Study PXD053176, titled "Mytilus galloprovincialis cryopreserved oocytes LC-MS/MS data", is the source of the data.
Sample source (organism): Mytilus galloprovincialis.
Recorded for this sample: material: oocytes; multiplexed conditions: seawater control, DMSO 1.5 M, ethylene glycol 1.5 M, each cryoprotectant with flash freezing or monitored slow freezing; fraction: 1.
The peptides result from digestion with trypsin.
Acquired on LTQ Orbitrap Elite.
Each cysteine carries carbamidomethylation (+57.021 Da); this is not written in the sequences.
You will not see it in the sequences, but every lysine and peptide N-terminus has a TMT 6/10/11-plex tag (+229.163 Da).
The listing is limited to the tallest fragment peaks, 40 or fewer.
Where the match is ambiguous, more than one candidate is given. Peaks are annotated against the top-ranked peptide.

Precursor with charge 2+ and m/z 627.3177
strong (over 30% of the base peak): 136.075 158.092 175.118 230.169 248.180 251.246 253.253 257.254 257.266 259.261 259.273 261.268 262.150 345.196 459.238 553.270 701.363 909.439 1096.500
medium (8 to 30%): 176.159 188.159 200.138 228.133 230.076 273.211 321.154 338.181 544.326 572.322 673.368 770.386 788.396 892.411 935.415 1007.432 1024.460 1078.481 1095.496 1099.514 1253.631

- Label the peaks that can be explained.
  175.118 (y1 +R), 338.181 (y2 +Y), 553.270 (y4 +SQ), 909.439 (y7 +NIE), 345.196 (b1 +N[+0.9840]), 459.238 (b2 +N), 572.322 (b3 +I), 701.363 (b4 +E), 788.396 (b5 +S), 158.092 (y1-NH3), 321.154 (y2-NH3), 892.411 (y7-NH3), 770.386 (b5-H2O), 544.326 (a3), 673.368 (a4), 1253.631 (precursor), 136.075 (immonium Y), 230.169 (cleaved tag)

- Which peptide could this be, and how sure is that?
  N[+0.9840]NIESQYR (99%)